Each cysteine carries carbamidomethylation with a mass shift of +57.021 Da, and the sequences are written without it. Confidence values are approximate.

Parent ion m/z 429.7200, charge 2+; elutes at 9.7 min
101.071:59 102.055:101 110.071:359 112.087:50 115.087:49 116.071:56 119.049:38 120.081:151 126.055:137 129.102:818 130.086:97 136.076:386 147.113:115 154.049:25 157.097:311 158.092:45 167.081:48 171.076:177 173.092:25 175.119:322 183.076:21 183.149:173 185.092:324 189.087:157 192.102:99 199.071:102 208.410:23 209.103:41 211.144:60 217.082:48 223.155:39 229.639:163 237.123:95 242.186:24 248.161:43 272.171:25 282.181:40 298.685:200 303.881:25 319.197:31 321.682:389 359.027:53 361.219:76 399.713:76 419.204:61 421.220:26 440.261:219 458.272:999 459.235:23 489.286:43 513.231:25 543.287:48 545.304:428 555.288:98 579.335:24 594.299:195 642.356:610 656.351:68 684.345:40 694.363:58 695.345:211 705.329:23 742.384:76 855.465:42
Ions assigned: 458.272 y4+; 642.356 y6+; 545.304 y5+; 321.682 y6++; 185.092 int. SP; 175.119 y1+; 157.097 int. SP-CO; 440.261 y4-H2O+; 229.639 y4++; 189.087 a2+; 199.071 b2-H2O+; 102.055 a1+; 361.219 y3+; 112.087 imm(R-NH3); 167.081 int. SP-H2O; 217.082 b2+; 158.092 y1-NH3+
Rank 1: ESPSPSVR
Confidence: 98%
Formula: C35H59N11O14
Precursor mass error: +1.3 ppm
Cleavages seen: 5 of 7
Neutral mass: 857.425 Da

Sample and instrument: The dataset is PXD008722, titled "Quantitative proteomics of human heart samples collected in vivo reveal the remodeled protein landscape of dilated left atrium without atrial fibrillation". Derived from Homo sapiens. Proteins were subjected to digestion with trypsin. Precursors were fragmented using HCD; instrument: Q Exactive.